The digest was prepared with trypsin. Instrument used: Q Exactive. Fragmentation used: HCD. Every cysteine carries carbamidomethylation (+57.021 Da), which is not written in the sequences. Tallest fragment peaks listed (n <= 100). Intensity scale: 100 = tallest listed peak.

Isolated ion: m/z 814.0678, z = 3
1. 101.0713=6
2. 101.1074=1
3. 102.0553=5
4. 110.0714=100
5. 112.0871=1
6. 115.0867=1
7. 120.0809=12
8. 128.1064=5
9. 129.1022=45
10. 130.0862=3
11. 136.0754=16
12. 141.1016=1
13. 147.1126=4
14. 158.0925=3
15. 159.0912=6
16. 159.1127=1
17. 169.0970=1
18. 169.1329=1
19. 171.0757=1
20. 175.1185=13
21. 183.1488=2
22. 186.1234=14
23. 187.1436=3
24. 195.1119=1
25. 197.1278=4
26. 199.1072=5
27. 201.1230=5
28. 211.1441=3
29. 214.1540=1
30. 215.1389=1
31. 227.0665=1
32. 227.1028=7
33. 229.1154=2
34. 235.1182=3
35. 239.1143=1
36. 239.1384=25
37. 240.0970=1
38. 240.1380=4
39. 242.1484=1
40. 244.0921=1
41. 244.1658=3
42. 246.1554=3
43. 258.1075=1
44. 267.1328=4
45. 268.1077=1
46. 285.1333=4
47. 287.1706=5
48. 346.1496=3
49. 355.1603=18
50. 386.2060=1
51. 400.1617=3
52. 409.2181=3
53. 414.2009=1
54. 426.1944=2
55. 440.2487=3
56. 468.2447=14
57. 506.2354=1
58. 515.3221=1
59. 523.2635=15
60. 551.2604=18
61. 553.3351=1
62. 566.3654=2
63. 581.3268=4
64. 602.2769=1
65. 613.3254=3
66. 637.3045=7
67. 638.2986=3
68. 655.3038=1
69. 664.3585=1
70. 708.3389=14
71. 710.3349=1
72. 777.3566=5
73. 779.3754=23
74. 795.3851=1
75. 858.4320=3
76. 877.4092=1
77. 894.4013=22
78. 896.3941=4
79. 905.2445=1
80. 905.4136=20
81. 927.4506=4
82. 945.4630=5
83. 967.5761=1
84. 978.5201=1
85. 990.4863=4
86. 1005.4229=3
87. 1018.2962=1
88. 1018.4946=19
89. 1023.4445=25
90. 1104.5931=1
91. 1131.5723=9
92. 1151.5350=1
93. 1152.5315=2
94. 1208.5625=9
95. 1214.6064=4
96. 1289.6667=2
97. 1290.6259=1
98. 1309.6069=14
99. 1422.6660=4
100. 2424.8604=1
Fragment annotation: imm(H) 110.0714, y9 1023.4445, y7 779.3754, y8 894.4013, b7 905.4136, b8 1018.4946, internal PEQ 355.1603, imm(Y) 136.0754, y4 523.2635, internal GK 186.1234, internal PEQL 468.2447, y12 1309.6069, y6 708.3389, y1 175.1185, b9 1131.5723, y11 1208.5625, y5 637.3045, internal PE 227.1028, imm(Q) 101.0713, y17^2+ 945.4630, b6 777.3566, internal PE-CO 199.1072, imm(E) 102.0553, internal TGK 287.1706, internal PEQLI 581.3268, internal IT-H2O 197.1278, b4-H2O^2+ 267.1328, internal HP 235.1182, y2 246.1554, b15-NH3^2+ 858.4320, y3 409.2181, y9-H2O 1005.4229, y1-NH3 158.0925, internal IT-CO 187.1436, b11 1289.6667, internal QL 242.1484, internal EQ 258.1075, internal IT 215.1389, internal EQ-H2O 240.0970, imm(K) 101.1074, internal QL-CO 214.1540, y12^2+ 655.3038, y10 1151.5350, imm(R-NH3) 112.0871, y4-NH3 506.2354
Proposed sequence: HLYHPEQLITGKEDAANNYAR (prob. 99%)
Chemical formula: C107H162N32O34 | Calculated monoisotopic mass: 2439.1931 Da | Mass error: -4.7 ppm | Cleavages seen: 16 of 20 | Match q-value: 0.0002 | Neutral mass: 2439.182 Da | Order not fixed by the main ion series: H1-H4, P5-E6